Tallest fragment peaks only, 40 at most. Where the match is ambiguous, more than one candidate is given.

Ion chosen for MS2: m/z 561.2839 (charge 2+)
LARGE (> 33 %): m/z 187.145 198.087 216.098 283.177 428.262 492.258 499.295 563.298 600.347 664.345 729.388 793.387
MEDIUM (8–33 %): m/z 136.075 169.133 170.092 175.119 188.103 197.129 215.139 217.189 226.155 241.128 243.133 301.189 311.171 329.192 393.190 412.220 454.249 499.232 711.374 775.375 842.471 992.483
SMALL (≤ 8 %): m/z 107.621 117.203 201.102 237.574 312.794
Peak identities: 600.347 is y6-CH4SO, 729.388 is y7-CH4SO, 216.098 is b3, 664.345 is y6, 499.295 is y5-CH4SO, 793.387 is y7, 563.298 is y5, 198.087 is b3-H2O, 492.258 is y4, 187.145 is int. TL-CO, 428.262 is y4-CH4SO, 215.139 is int. TL, 175.119 is y1, 393.190 is y3, 329.192 is y3-CH4SO, 243.133 is int. LE, 311.171 is b4-H2O, 711.374 is b8-H2O, 188.103 is a3, 842.471 is y8-CH4SO, 197.129 is int. TL-H2O, 775.375 is y7-H2O
ID: GGTLETAVAM[Oxidation]R - 0.99
Modifications: oxidation on M10
Theoretical neutral mass: 1120.5547 Da
Precursor error: -1.3 ppm
Explained intensity: 78%
Bond coverage: 7 of 10
Source protein: Complement component C9 (c9, A0A1S3LT49)
Protein positions: 430-440
Measured neutral mass: 1120.553 Da
Order not shown by the fragments: G1-T3, A9-M10

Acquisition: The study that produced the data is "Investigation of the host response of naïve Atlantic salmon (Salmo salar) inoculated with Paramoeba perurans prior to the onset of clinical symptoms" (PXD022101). Derived from Salmo salar. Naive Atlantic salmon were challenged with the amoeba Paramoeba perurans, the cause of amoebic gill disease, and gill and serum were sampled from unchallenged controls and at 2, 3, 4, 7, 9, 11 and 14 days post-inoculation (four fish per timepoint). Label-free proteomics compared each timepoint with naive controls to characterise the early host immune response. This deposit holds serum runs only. Proteins were cut into peptides with trypsin. Fragment spectra were generated by HCD and measured on Q Exactive.